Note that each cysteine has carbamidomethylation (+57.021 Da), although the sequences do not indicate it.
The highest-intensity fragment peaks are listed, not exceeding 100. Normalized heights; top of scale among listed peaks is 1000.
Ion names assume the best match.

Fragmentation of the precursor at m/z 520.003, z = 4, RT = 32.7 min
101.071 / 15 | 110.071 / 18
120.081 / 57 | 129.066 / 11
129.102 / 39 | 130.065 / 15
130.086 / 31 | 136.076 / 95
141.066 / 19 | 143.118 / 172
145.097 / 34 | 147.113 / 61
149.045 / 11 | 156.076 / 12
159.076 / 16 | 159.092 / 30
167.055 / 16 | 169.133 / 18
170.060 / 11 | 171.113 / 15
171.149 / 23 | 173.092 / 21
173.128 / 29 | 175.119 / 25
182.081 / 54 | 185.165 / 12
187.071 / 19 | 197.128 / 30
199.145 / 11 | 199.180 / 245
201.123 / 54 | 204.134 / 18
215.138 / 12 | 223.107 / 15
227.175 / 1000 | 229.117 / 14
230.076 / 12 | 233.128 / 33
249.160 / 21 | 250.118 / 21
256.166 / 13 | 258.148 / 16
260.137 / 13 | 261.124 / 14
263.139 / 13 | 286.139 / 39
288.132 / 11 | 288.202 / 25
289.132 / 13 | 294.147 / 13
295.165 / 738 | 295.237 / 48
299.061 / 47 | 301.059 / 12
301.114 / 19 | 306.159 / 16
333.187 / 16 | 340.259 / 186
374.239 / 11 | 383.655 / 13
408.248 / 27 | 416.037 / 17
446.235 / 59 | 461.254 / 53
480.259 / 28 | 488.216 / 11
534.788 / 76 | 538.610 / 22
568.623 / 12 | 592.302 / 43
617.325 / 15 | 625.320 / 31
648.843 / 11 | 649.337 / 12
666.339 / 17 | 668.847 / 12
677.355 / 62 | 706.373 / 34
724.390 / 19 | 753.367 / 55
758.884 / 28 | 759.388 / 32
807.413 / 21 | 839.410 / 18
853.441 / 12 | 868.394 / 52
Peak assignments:
175.119	y1+
333.187	y3+
461.254	y8++
534.788	y9++
592.302	y10++
648.843	y11++
677.355	y12++
758.884	y13++
807.413	y14++
538.610	y14+++
187.071	b2+
301.114	b3+
706.373	y6-NH3+
668.847	y12-NH3++
159.076	a2+
110.071	imm H
120.081	imm F
136.076	imm Y
759.388	y13++ isotope
Best hit: ADNYPYGIDFPTHRPTGR (probable)
PTMs: none; Formula: C93H133N27O28; Monoisotopic mass: 2075.9813 Da; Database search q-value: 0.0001; Precursor neutral mass: 2075.983 Da; Residues the ladder does not order: A1-D2, P11-P15, T16-G17

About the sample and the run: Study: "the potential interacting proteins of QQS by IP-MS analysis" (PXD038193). The sample material stems from Arabidopsis thaliana. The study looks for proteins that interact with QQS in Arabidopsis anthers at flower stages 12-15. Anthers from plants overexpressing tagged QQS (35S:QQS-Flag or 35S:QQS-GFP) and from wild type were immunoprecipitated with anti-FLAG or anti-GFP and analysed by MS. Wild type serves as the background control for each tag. Experimental condition: material: anthers; time: flower stage 12-15; genotype: QQS overexpression (35S:QQS-GFP); extract: anti-GFP immunoprecipitation. The proteins underwent trypsin digestion. Spectra were recorded on LTQ using HCD fragmentation.